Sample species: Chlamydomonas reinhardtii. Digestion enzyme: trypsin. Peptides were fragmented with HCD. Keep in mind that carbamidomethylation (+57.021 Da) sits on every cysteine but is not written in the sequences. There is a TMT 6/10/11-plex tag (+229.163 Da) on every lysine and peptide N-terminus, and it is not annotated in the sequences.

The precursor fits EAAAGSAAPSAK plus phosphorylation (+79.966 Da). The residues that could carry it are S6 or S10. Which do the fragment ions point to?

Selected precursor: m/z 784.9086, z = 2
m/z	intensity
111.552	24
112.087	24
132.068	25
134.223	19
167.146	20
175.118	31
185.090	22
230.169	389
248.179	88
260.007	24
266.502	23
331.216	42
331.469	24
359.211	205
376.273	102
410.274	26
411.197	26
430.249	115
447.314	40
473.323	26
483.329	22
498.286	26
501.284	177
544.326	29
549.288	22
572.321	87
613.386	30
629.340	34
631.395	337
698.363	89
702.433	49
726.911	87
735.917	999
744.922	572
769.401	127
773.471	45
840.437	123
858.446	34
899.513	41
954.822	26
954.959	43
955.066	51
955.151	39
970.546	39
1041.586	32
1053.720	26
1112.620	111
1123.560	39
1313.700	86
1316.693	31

What is seen for y4 at 631.395, y5 at 702.433 and y6 at 773.471 fits S6 and does not fit S10. The modification sits at S6, so the peptide is EAAAGS[Phospho]AAPSAK.

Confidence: 99%
Marked peaks: 185.09 [PS internal], 230.17 [tag ion], 331.22 [a1], 359.21 [b1], 376.27 [y1], 430.25 [b2], 447.31 [y2], 501.28 [b3], 544.33 [a4], 572.32 [b4], 613.39 [y4-H2O], 629.34 [b5], 631.40 [y4], 698.36 [b6-H3PO4], 702.43 [y5], 735.92 [precursor-H3PO4^2], 769.40 [b7-H3PO4], 773.47 [y6], 840.44 [b8-H3PO4], 899.51 [y8-H3PO4], 970.55 [y9-H3PO4], 1041.59 [y10-H3PO4], 1112.62 [y11-H3PO4]